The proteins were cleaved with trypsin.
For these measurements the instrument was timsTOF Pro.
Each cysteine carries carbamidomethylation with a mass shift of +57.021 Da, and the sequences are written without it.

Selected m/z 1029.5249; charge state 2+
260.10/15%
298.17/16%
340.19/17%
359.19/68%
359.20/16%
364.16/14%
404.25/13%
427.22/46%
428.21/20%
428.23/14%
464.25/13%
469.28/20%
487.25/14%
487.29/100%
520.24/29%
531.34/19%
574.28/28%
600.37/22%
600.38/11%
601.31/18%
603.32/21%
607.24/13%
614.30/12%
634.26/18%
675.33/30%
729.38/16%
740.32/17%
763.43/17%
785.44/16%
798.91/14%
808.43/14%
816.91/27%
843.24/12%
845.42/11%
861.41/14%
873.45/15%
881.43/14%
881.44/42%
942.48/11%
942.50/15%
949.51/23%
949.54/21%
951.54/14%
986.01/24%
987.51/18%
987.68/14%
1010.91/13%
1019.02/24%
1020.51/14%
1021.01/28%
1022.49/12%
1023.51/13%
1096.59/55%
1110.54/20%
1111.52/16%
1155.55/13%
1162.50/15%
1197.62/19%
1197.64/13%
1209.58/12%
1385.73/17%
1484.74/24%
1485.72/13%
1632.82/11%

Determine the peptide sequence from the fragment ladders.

Taking the precursor at m/z 1029.5249 with its charge of 2+, we get a neutral mass of 2057.035 Da.

y series, C-terminal residue first, counted from water plus a proton (19.018):
y(n) 359.19: +340.17 = an open gap
y(n) 487.29: +128.10 = K
y(n) 600.37: +113.08 = L/I
y(n) 763.43: +163.06 = Y
y(n) 949.51: +186.08 = W
y(n) 1096.59: +147.08 = F
y(n) 1197.62: +101.03 = T
y(n) 1484.74: +287.12 = a gap (could be T + W, in either order)
Last y -> MH+ (whole peptide): 573.30 = an open gap

Take a proton (1.007) as the start and read the b series from the N-terminus:
b(n) 298.17: +297.16 = an open gap
b(n) 427.22: +129.05 = E
b(n) 574.28: +147.06 = F
b(n) 675.33: +101.05 = T
b(n) 861.41: +186.08 = W

Partial sequence: {297.16}EFTWTFWYLK{340.17}. Any L could be I.

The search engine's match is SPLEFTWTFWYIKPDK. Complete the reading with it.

The gap of 297.16 is SPL, calculated 297.169.
The gap of 340.17 is PDK, calculated 340.175.
The peptide's calculated mass is 2057.030 Da.

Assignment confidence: 99%
Peak identities: 298.17 -> b3, 340.19 -> int(PLE), 359.19 -> y3, 427.22 -> b4, 469.28 -> y4-18, 487.25 -> int(PLEF), 487.29 -> y4, 574.28 -> b5, 600.37 -> y5, 675.33 -> b6, 763.43 -> y6, 861.41 -> b7, 949.51 -> y7, 986.01 -> y15^2+, 1020.51 -> precursor-18^2+, 1021.01 -> precursor-17^2+, 1096.59 -> y8, 1197.62 -> y9, 1484.74 -> y11